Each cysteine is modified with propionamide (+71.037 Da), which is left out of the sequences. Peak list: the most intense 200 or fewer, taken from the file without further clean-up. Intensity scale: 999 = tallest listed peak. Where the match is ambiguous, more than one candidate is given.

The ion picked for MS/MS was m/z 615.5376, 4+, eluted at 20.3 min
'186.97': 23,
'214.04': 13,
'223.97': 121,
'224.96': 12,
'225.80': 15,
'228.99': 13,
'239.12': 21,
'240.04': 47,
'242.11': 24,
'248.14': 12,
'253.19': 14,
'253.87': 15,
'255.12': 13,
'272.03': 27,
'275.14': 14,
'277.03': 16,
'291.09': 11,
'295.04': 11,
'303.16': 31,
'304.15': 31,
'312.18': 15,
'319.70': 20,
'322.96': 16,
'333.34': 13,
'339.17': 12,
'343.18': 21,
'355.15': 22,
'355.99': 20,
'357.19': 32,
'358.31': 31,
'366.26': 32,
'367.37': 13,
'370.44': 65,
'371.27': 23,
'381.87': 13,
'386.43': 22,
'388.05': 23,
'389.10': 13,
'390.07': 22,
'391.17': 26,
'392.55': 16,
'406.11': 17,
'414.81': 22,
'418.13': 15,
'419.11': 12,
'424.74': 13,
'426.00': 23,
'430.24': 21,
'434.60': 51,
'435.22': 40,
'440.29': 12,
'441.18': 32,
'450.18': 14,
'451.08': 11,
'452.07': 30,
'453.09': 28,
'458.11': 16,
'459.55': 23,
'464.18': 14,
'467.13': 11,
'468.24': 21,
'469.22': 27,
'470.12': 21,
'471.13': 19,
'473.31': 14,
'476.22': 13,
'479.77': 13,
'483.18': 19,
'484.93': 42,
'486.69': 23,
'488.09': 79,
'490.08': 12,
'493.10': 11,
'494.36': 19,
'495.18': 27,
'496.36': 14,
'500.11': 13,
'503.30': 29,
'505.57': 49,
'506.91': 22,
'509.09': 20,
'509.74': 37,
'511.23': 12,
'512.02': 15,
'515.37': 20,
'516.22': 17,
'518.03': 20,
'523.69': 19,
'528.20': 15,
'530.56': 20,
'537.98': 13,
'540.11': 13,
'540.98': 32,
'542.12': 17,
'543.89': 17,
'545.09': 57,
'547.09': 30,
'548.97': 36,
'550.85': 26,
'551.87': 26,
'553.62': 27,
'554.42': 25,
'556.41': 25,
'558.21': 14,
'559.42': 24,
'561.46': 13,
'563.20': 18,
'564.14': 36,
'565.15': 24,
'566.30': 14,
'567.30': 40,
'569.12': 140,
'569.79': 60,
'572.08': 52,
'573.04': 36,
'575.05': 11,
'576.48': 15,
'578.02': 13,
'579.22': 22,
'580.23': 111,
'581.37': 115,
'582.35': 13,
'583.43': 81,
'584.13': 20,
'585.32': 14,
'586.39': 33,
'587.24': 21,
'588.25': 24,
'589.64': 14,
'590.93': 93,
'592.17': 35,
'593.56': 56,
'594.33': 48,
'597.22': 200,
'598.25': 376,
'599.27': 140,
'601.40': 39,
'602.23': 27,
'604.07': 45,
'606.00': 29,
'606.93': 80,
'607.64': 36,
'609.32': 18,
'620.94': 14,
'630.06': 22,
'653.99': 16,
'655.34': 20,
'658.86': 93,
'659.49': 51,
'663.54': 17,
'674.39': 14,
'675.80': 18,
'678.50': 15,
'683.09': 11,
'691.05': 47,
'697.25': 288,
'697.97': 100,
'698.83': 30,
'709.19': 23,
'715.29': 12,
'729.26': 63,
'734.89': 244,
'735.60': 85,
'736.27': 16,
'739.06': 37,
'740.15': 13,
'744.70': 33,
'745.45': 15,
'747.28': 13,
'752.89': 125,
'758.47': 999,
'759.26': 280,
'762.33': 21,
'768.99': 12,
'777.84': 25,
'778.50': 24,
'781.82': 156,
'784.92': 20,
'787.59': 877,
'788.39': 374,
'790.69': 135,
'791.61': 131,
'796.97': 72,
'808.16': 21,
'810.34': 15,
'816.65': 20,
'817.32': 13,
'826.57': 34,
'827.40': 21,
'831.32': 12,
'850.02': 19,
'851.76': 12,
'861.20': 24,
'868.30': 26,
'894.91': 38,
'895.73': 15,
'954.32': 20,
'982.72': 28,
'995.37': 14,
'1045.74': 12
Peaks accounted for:
y17 3+	697.25
y18 3+ +L	734.89
y19 3+ +A	758.47
y14 3+ or y10-H2O 2+	597.22
y20 3+ or b14-H2O 2+	787.59
Peptide candidates:
  VSALNSVHCEHVEDEGESRYK	high, 98%
Chemical formula: C102H159N31O38S; Error: +1.2 ppm; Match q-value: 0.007; Protein: Acetyl-CoA carboxylase 1 (Acaca, Q5SWU9); Taxon: Mus musculus; Observed mass: 2458.121 Da; Stretches of unproven order: V1-S2, N5-K21

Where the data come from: The biological material was derived from Mus musculus. The sample: strain: male embryonic stem cells, Xist-TetOP; material: differentiating embryonic stem cells; treatment: doxycycline (Xist induction); dose: 1.5 µg/ml; time: day 3 of differentiation; medium: LIF withdrawal differentiation medium (DMEM, 10% FBS); extract: Xist ChIRP pull-down, SDS-PAGE separated. Digest: trypsin. Instrument of acquisition: LTQ Orbitrap Velos. Fragment masses are of low resolution, good to about 0.5 m/z.